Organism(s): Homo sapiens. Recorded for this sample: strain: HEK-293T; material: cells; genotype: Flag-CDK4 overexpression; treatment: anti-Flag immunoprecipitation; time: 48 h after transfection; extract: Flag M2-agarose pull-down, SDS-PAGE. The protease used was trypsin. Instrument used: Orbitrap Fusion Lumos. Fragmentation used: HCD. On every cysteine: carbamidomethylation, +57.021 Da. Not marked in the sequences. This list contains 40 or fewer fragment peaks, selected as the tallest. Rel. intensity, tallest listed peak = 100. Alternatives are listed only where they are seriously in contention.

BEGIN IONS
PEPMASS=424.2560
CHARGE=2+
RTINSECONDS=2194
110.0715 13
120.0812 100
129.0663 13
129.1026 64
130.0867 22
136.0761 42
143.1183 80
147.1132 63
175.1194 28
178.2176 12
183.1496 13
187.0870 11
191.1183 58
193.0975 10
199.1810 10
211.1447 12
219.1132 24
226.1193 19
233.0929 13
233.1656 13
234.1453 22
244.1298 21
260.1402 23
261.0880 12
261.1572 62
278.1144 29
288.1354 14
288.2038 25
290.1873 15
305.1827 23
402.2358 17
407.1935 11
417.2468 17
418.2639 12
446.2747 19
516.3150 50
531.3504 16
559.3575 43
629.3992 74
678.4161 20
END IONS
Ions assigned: 175.1194 (y1), 288.2038 (y2), 417.2468 (y3), 516.3150 (y4), 629.3992 (y5), 219.1132 (b2), 191.1183 (a2), 120.0812 (imm(F))
Sequence: AFIVELR (0.99)
PTMs: none | Monoisotopic mass: 846.4963 Da | Precursor mass error: +1.3 ppm | Share of listed intensity explained: 33% | Bond coverage: 5 of 6 | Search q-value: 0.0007 | Observed mass: 846.497 Da | Stretches of unproven order: A1-F2